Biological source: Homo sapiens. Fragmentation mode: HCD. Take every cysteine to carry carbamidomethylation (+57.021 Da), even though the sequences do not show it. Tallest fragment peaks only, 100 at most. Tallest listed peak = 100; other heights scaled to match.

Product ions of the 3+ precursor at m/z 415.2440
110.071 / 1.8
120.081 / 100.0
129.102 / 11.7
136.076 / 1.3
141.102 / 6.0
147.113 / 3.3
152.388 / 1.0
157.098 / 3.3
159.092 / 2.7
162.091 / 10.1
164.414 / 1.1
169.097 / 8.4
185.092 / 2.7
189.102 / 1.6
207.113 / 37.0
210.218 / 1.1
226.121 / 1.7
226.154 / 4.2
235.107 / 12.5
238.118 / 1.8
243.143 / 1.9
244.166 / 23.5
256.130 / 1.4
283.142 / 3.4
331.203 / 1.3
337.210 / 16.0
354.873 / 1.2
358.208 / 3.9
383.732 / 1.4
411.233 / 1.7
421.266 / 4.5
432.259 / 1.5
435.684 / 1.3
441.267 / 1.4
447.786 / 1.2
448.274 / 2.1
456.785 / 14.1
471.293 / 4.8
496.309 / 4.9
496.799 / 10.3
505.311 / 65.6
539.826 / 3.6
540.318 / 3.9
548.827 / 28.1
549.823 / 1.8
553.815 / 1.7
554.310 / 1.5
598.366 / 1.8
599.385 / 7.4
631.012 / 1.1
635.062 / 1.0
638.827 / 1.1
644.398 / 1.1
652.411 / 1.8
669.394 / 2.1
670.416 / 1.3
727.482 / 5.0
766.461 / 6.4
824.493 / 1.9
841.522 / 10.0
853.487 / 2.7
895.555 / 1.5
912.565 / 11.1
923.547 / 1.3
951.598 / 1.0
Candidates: {"FSPANKKLNPK": "99%"}
PTMs: none
Molecular formula: C57H94N16O15
Error: +1.4 ppm
Bond coverage: 10 of 10
Protein's organism: Homo sapiens
Annotated peaks: 120.081 (Imm-F), 129.102 (y1-H2O), 141.102 (internal PA-CO), 147.113 (y1), 157.098 (internal SP-CO), 169.097 (internal PA), 185.092 (internal SP), 207.113 (a2), 226.154 (y2-H2O), 235.107 (b2), 238.118 (internal SPA-H2O), 243.143 (internal NK), 244.166 (y2), 256.130 (internal SPA), 283.142 (internal PAN), 337.210 (y9^3+), 358.208 (y3), 411.233 (internal PANK), 421.266 (y7^2+), 448.274 (y8-NH3^2+), 456.785 (y8^2+), 471.293 (y4), 496.799 (y9-NH3^2+), 505.311 (y9^2+), 539.826 (y10-H2O^2+), 540.318 (y10-NH3^2+), 548.827 (y10^2+), 599.385 (y5), 652.411 (internal PANKKL), 727.482 (y6), 824.493 (y7-NH3), 841.522 (y7), 912.565 (y8)